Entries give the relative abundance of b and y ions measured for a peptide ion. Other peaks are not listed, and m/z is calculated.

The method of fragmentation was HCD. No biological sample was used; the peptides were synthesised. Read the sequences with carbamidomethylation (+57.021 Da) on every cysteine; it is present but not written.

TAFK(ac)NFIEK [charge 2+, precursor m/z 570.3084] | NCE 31
<pre>
MZ=147.1128|INT=30 "y1"
MZ=173.0921|INT=63 "b2"
MZ=276.1554|INT=42 "y2"
MZ=320.1605|INT=7 "b3"
MZ=389.2395|INT=21 "y3"
MZ=410.7318|INT=6 "y6++"
MZ=484.2660|INT=81 "y7++"
MZ=490.2660|INT=7 "b4"
MZ=519.7845|INT=11 "y8++"
MZ=536.3079|INT=14 "y4"
MZ=604.3090|INT=2 "b5"
MZ=650.3508|INT=68 "y5"
MZ=751.3774|INT=10 "b6"
MZ=820.4564|INT=72 "y6"
MZ=864.4614|INT=2 "b7"
MZ=967.5247|INT=100 "y7"
MZ=1038.5619|INT=12 "y8"
</pre>

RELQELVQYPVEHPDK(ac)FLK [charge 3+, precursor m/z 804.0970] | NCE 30
<pre>
MZ=147.1128|INT=26 "y1"
MZ=260.1969|INT=7 "y2"
MZ=328.6718|INT=5 "b5++"
MZ=385.2138|INT=28 "b6++"
MZ=407.2653|INT=6 "y3"
MZ=434.7480|INT=24 "b7++"
MZ=463.7584|INT=22 "y7++"
MZ=498.7773|INT=13 "b8++"
MZ=528.2797|INT=15 "y8++"
MZ=577.3708|INT=16 "y4"
MZ=580.3090|INT=22 "b9++"
MZ=626.3402|INT=70 "y10++"
MZ=656.3362|INT=51 "b5"
MZ=707.8719|INT=28 "y11++"
MZ=769.4203|INT=62 "b6"
MZ=789.4505|INT=89 "y6"
MZ=811.4203|INT=19 "b13++"
MZ=868.4887|INT=62 "b7"
MZ=917.4601|INT=15 "b15++"
MZ=926.5094|INT=26 "y7"
MZ=996.5472|INT=100 "b8"
MZ=1002.5129|INT=14 "b16++"
MZ=1055.5520|INT=23 "y8"
MZ=1076.0471|INT=20 "b17++"
MZ=1132.5891|INT=23 "b18++"
MZ=1154.6205|INT=15 "y9"
MZ=1159.6106|INT=65 "b9"
MZ=1251.6732|INT=99 "y10"
MZ=1414.7366|INT=15 "y11"
MZ=1484.7744|INT=20 "b12"
</pre>

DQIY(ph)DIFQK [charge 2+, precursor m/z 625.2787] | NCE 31
<pre>
MZ=147.1128|INT=16 "y1"
MZ=244.0928|INT=100 "b2"
MZ=275.1714|INT=18 "y2"
MZ=357.1768|INT=6 "b3"
MZ=422.2398|INT=34 "y3"
MZ=503.7359|INT=18 "y7++"
MZ=535.3239|INT=16 "y4"
MZ=567.7652|INT=2 "y8++"
MZ=600.2065|INT=3 "b4"
MZ=650.3508|INT=19 "y5"
MZ=715.2335|INT=6 "b5"
MZ=828.3175|INT=3 "b6"
MZ=893.3804|INT=88 "y6"
MZ=1006.4645|INT=69 "y7"
</pre>

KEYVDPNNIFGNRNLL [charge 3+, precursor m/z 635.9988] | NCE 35
<pre>
MZ=132.1019|INT=9 "y1"
MZ=245.1860|INT=3 "y2"
MZ=258.1448|INT=4 "b2"
MZ=366.6818|INT=1 "b6++"
MZ=417.2350|INT=2 "y7++"
MZ=421.2082|INT=5 "b3"
MZ=480.7247|INT=8 "b8++"
MZ=515.3300|INT=2 "y4"
MZ=520.2766|INT=8 "b4"
MZ=537.2667|INT=1 "b9++"
MZ=629.3729|INT=5 "y5"
MZ=635.3035|INT=36 "b5"
MZ=686.3944|INT=45 "y6"
MZ=732.3563|INT=2 "b6"
MZ=831.4052|INT=3 "b14++"
MZ=833.4628|INT=100 "y7"
MZ=846.3992|INT=18 "b7"
MZ=946.5469|INT=6 "y8"
MZ=960.4421|INT=26 "b8"
MZ=1060.5898|INT=3 "y9"
MZ=1073.5262|INT=3 "b9"
</pre>

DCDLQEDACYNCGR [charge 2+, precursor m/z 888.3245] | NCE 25
<pre>
MZ=276.0649|INT=16 "b2"
MZ=391.0918|INT=94 "b3"
MZ=504.1759|INT=42 "b4"
MZ=506.2140|INT=32 "y4"
MZ=632.2344|INT=27 "b5"
MZ=669.2773|INT=24 "y5"
MZ=761.2770|INT=24 "b6"
MZ=829.3080|INT=45 "y6"
MZ=900.3451|INT=30 "y7"
MZ=1015.3720|INT=57 "y8"
MZ=1144.4147|INT=100 "y9"
MZ=1272.4731|INT=77 "y10"
MZ=1385.5573|INT=16 "y11"
MZ=1500.5842|INT=16 "y12"
</pre>

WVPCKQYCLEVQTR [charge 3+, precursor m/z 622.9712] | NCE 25
<pre>
MZ=286.1550|INT=13 "b2"
MZ=404.2252|INT=2 "y3"
MZ=503.2936|INT=3 "y4"
MZ=632.3362|INT=4 "y5"
MZ=662.8375|INT=3 "y10++"
MZ=742.8528|INT=4 "y11++"
MZ=745.4203|INT=3 "y6"
MZ=791.3793|INT=100 "y12++"
MZ=840.9135|INT=2 "y13++"
MZ=905.4509|INT=2 "y7"
MZ=1068.5143|INT=3 "y8"
MZ=1196.5729|INT=2 "y9"
</pre>

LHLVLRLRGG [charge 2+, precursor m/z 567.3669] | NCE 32
<pre>
MZ=251.1503|INT=100 "b2"
MZ=364.2343|INT=36 "b3"
MZ=402.2459|INT=8 "y4"
MZ=442.2954|INT=7 "y8++"
MZ=501.3402|INT=24 "b8++"
MZ=510.8249|INT=37 "y9++"
MZ=558.3470|INT=14 "y5"
MZ=770.4995|INT=9 "y7"
MZ=883.5836|INT=19 "y8"
</pre>

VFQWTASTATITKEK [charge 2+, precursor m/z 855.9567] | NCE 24
<pre>
MZ=147.1128|INT=18 "y1"
MZ=247.1441|INT=34 "b2"
MZ=375.2027|INT=95 "b3"
MZ=404.2504|INT=14 "y3"
MZ=505.2980|INT=29 "y4"
MZ=561.2820|INT=23 "b4"
MZ=618.3821|INT=8 "y5"
MZ=662.3297|INT=15 "b5"
MZ=668.8590|INT=21 "y12++"
MZ=719.4298|INT=19 "y6"
MZ=732.8883|INT=78 "y13++"
MZ=782.9039|INT=8 "b14++"
MZ=790.4669|INT=21 "y7"
MZ=806.4225|INT=33 "y14++"
MZ=820.3988|INT=18 "b7"
MZ=891.5146|INT=25 "y8"
MZ=978.5466|INT=60 "y9"
MZ=1049.5837|INT=64 "y10"
MZ=1150.6313|INT=100 "y11"
MZ=1336.7107|INT=74 "y12"
MZ=1464.7693|INT=11 "y13"
</pre>

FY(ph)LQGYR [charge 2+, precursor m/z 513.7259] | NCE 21
<pre>
MZ=175.1190|INT=11 "y1"
MZ=338.1823|INT=9 "y2"
MZ=391.1053|INT=97 "b2"
MZ=395.2037|INT=67 "y3"
MZ=504.1894|INT=37 "b3"
MZ=523.2623|INT=44 "y4"
MZ=632.2480|INT=25 "b4"
MZ=636.3464|INT=100 "y5"
MZ=689.2695|INT=2 "b5"
MZ=852.3328|INT=4 "b6"
MZ=879.3760|INT=34 "y6"
</pre>

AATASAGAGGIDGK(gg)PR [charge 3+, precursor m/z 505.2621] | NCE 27
<pre>
MZ=143.0815|INT=16 "b2"
MZ=175.1190|INT=1 "y1"
MZ=244.1292|INT=10 "b3"
MZ=272.1717|INT=28 "y2"
MZ=286.1692|INT=4 "y4++"
MZ=315.1663|INT=2 "b4"
MZ=343.6826|INT=8 "y5++"
MZ=400.2247|INT=4 "y6++"
MZ=402.1983|INT=2 "b5"
MZ=428.7354|INT=3 "y7++"
MZ=457.2462|INT=7 "y8++"
MZ=492.7647|INT=3 "y9++"
MZ=521.2755|INT=17 "y10++"
MZ=556.7940|INT=13 "y11++"
MZ=571.3311|INT=32 "y4"
MZ=600.3100|INT=33 "y12++"
MZ=635.8286|INT=13 "y13++"
MZ=686.3580|INT=100 "y5"
MZ=715.3369|INT=4 "b10"
MZ=721.8710|INT=2 "y15++"
MZ=799.4421|INT=10 "y6"
MZ=856.4636|INT=14 "y7"
MZ=913.4850|INT=29 "y8"
MZ=984.5221|INT=5 "y9"
MZ=1041.5436|INT=11 "y10"
MZ=1112.5807|INT=2 "y11"
MZ=1199.6127|INT=2 "y12"
</pre>

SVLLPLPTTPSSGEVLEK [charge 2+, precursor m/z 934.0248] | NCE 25
<pre>
MZ=187.1077|INT=14 "b2"
MZ=276.1554|INT=1 "y2"
MZ=300.1918|INT=93 "b3"
MZ=389.2395|INT=2 "y3"
MZ=413.2758|INT=26 "b4"
MZ=488.3079|INT=1 "y4"
MZ=510.3286|INT=9 "b5"
MZ=622.8221|INT=53 "y12++"
MZ=623.4127|INT=11 "b6"
MZ=679.3641|INT=3 "y13++"
MZ=727.8905|INT=67 "y14++"
MZ=784.4325|INT=26 "y15++"
MZ=840.9745|INT=3 "y16++"
MZ=922.5608|INT=1 "b9"
MZ=945.4888|INT=15 "y9"
MZ=1046.5364|INT=4 "y10"
MZ=1147.5841|INT=2 "y11"
MZ=1244.6368|INT=63 "y12"
MZ=1357.7209|INT=5 "y13"
MZ=1454.7737|INT=100 "y14"
MZ=1567.8578|INT=2 "y15"
</pre>

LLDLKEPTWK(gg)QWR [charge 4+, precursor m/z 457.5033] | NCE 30
<pre>
MZ=175.1190|INT=38 "y1"
MZ=227.1754|INT=25 "b2"
MZ=245.1321|INT=2 "y3++"
MZ=342.2024|INT=23 "b3"
MZ=361.1983|INT=59 "y2"
MZ=366.2010|INT=13 "y4++"
MZ=459.2407|INT=21 "y5++"
MZ=489.2568|INT=100 "y3"
MZ=495.9369|INT=5 "y10+++"
MZ=509.7645|INT=5 "y6++"
MZ=534.2792|INT=17 "y11+++"
MZ=558.2909|INT=38 "y7++"
MZ=571.9739|INT=9 "y12+++"
MZ=622.8122|INT=2 "y8++"
MZ=686.8597|INT=29 "y9++"
MZ=712.4240|INT=4 "b6"
MZ=731.3947|INT=45 "y4"
MZ=743.4017|INT=13 "y10++"
MZ=800.9152|INT=17 "y11++"
MZ=917.4741|INT=18 "y5"
MZ=1018.5217|INT=5 "y6"
MZ=1115.5745|INT=17 "y7"
MZ=1244.6171|INT=4 "y8"
</pre>